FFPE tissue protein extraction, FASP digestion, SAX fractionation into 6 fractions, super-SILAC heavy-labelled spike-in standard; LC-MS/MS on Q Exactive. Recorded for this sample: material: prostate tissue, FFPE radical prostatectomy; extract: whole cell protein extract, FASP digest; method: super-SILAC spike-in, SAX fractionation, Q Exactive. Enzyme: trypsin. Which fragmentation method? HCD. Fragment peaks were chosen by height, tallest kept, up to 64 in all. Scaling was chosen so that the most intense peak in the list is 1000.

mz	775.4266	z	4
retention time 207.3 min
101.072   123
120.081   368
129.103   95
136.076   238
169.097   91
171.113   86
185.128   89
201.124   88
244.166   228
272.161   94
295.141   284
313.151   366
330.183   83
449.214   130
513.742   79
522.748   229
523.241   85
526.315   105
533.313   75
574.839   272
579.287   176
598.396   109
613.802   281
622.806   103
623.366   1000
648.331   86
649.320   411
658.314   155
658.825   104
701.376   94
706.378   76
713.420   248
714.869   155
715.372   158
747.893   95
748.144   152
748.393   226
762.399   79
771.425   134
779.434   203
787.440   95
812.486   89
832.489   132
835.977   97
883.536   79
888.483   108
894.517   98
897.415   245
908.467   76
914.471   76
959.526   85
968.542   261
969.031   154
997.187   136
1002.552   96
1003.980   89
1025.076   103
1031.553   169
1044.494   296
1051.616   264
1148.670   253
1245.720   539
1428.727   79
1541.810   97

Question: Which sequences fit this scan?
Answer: FGHSQTPAAFLSALLPSQPPPAAVN(+0.98)ALGLPK
Confidence: confident, 99%

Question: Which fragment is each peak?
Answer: y13++ = 623.37 | y13 = 1245.72 | b13-H2O++ = 649.32 | Imm-F = 120.08 | internal PSQ = 313.15 | b10 = 1044.49 | internal PSQ-H2O = 295.14 | b12-H2O++ = 613.80 | y12++ = 574.84 | y11 = 1051.62 | y12 = 1148.67 | y7 = 713.42 | b9 = 897.42 | b10++ = 522.75 | y2 = 244.17 | y16++ = 779.43 | b11++ = 579.29 | b14++ isotope = 715.37 | b14++ = 714.87 | b9++ = 449.21 | Imm-Q = 101.07 | y6 = 598.40 | y11++ = 526.32 | b12++ = 622.81 | y17++ = 835.98 | b15 = 1541.81 | y1-H2O = 129.10 | internal LSA = 272.16 | internal PA = 169.10 | internal AL = 185.13 | y8 = 812.49 | internal LS = 201.12 | internal AV = 171.11 | b15-H2O++ = 762.40 | y9 = 883.54 | b14 = 1428.73 | b10-H2O++ = 513.74

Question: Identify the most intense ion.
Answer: m/z 623.366: y13++, the last 13 residues (PPPAAVNALGLPK), charge 2+.